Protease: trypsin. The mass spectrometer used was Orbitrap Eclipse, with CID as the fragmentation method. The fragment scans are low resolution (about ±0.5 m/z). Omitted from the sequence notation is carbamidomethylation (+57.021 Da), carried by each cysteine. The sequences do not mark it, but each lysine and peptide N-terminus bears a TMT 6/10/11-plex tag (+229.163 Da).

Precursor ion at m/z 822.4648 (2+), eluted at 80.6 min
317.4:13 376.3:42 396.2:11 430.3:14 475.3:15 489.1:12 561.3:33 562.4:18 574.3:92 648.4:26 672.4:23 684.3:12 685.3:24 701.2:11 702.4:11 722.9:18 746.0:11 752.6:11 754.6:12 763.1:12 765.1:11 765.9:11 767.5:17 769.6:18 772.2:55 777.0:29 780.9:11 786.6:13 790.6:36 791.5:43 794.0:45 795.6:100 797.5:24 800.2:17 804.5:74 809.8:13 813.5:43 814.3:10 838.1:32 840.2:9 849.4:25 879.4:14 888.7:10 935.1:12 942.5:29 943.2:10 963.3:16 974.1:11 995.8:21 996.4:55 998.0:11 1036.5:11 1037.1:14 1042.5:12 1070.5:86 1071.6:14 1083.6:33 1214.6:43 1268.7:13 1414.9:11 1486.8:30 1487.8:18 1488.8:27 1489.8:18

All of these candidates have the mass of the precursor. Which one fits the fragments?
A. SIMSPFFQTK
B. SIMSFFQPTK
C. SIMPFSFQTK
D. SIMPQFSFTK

SIMSFFQPTK (B).

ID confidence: 99%
Peak identities:
mz,ion
574.3,y3
1070.5,b7
996.4,y6
813.5,precursor-H2O^2
1214.6,y8
376.3,y1
1083.6,y7
561.3,b3
942.5,b6
648.4,b4
849.4,y5
767.5,a5
1071.6,b7 isotope
430.3,b2
1268.7,b9
1042.5,a7
702.4,y4